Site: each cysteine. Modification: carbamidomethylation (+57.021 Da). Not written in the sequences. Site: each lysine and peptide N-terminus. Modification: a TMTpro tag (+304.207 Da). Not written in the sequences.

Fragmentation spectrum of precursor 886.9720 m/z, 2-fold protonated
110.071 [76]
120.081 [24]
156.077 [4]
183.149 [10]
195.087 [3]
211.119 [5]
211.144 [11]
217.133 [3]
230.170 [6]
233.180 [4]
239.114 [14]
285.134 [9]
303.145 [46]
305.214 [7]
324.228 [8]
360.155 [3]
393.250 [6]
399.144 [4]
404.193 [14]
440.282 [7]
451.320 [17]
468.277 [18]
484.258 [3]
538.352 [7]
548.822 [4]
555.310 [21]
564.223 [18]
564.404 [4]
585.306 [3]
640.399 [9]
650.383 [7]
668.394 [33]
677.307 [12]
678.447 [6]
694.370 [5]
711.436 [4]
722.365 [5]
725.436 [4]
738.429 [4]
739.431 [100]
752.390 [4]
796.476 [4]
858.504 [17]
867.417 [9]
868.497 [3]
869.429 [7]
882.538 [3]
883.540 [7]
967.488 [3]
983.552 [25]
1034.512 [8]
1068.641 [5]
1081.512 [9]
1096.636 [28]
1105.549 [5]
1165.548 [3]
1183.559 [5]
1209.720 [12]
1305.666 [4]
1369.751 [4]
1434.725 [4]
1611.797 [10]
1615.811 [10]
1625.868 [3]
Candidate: YSIAFPLLCTHF
Confidence: 0.99
Modified residues: only the fixed ones | Calculated mass: 1771.9292 Da | Bonds covered: 9 of 11 | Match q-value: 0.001 | Species: Rattus norvegicus | Measured neutral mass: 1771.929 Da | Residues the ladder does not order: F5-P6, H11-F12
Fragment assignments:
Imm-H 110.071
Imm-F 120.081
internal-PL-28 183.149
internal-TH-28 211.119
internal-PL 211.144
internal-TH 239.114
y2-18 285.134
y2 303.145
tag ion 305.214
internal-PLL 324.228
internal-CTH 399.144
y3 404.193
a1 440.282
b1 468.277
internal-PLLC 484.258
b2 555.310
y4 564.223
internal-PLLCT 585.306
a3 640.399
b3-18 650.383
b3 668.394
y5 677.307
a4 711.436
internal-PLLCTH 722.365
b4 739.431
y7-18 869.429
b6 983.552
y8 1034.512
a7 1068.641
b7 1096.636
y9 1105.549
b8 1209.720
y11 1305.666
b9 1369.751

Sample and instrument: Source species: Rattus norvegicus. The sample: material: hippocampus; time: aged (70 weeks old at start); tmt mix: ethanol gavage and water gavage rats; fraction: 23. Digestion enzyme: trypsin. Data acquired on Q Exactive HF.